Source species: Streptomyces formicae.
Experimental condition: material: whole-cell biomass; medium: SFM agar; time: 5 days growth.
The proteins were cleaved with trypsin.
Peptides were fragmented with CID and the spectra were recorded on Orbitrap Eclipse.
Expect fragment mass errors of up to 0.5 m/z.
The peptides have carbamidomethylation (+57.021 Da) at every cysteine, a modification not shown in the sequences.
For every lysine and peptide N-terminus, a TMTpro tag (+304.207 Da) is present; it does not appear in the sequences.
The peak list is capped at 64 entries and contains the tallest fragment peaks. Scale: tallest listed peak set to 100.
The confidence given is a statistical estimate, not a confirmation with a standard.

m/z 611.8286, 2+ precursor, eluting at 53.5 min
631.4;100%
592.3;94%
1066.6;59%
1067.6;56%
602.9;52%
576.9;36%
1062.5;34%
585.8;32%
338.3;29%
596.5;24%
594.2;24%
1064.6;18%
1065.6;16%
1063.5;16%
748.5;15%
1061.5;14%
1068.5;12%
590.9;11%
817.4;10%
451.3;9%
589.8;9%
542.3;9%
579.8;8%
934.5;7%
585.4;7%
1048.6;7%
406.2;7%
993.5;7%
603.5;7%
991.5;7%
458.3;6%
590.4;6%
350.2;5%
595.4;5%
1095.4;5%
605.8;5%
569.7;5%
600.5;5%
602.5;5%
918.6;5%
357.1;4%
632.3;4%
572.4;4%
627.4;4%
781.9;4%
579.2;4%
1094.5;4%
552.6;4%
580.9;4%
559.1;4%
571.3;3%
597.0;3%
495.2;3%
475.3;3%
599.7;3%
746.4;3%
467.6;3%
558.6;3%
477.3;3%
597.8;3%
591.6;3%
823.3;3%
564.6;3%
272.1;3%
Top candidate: TADGVWGGR
Posterior probability: 99%
Mods: only the fixed ones
Precursor error: -0.0 ppm
Explained intensity: 37%
Bond coverage: 7 of 8
Measured neutral mass: 1221.643 Da
Cleavage: one end was not made by the enzyme
Fragment ions:
y_4	475.3
y_6	631.4
y_7	746.4
y_8	817.4
b_1	406.2
b_2	477.3
b_3	592.3
b_5	748.5
b_6	934.5
b_7	991.5
b_8	1048.6
y_3-17	272.1
y_4-17	458.3
precursor-18(2+)	602.9
y_6 iso1	632.3